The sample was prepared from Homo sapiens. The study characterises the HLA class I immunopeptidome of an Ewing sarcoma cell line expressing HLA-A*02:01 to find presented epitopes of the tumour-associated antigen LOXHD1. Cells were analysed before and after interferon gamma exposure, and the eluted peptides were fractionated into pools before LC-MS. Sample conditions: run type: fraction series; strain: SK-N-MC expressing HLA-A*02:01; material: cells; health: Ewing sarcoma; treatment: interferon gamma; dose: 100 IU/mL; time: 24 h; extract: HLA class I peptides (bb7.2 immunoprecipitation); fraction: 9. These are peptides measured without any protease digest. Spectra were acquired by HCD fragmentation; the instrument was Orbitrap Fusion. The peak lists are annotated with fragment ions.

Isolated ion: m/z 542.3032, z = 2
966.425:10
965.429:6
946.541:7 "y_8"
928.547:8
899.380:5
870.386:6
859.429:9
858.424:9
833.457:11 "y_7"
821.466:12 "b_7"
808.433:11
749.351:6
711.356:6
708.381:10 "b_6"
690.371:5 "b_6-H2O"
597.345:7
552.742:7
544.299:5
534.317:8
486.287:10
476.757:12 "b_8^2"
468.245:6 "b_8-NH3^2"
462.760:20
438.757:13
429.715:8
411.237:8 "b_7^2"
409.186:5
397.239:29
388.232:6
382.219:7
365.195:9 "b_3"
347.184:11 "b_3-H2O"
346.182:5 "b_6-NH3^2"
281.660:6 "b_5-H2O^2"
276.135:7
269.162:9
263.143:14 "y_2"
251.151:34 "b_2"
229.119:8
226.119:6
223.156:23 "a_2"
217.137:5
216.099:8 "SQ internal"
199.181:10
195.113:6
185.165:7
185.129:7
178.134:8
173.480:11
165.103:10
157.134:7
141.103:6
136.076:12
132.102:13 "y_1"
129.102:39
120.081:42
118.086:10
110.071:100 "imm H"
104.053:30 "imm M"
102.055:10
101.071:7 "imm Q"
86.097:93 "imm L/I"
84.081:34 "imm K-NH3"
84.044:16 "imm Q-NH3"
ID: HLNKSQIML (99%)
Modifications: none; Calculated mass: 1082.5906 Da; Share of listed intensity explained: 53%; Bond coverage: 6 of 8; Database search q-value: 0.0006; Neutral mass: 1082.592 Da